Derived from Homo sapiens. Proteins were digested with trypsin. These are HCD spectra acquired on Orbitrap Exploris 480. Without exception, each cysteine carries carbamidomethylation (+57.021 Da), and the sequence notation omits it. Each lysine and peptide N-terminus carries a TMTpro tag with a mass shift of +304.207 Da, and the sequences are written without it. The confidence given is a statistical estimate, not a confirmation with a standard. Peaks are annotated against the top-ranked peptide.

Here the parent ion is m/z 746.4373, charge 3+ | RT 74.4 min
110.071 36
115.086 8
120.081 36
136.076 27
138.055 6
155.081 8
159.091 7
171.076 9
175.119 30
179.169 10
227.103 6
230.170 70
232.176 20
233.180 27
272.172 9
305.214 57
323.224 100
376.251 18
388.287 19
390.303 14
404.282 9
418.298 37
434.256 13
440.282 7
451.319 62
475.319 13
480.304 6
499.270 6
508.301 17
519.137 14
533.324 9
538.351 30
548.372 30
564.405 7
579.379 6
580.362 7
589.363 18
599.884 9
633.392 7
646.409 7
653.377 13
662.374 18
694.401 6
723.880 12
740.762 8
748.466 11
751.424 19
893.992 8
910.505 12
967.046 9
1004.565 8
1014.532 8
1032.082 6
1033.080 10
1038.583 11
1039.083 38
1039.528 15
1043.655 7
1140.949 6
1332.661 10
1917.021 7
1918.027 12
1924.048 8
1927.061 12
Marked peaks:
| m/z | ion |
|---|---|
| 451.32 | y_1+ |
| 538.35 | y_2+ |
| 653.38 | y_3+ |
| 599.88 | y_5++ |
| 910.51 | y_11++ |
| 418.30 | b_1+ |
| 475.32 | b_2+ |
| 589.36 | b_3+ |
| 1039.53 | b_7+ |
| 893.99 | b_11++ |
| 390.30 | a_1+ |
| 740.76 | parent-NH3+++ |
| 120.08 | F immonium |
| 305.21 | tag ion |
Sequence: IGNFSTDIKDSK - 0.99
Calculated monoisotopic mass: 2236.2885 Da
Error: +0.7 ppm
Intensity explained: 30%
Backbone bonds with an ion: 7 of 11
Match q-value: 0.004
Observed mass: 2236.290 Da
Order taken from the database: F4-D7, I8-K9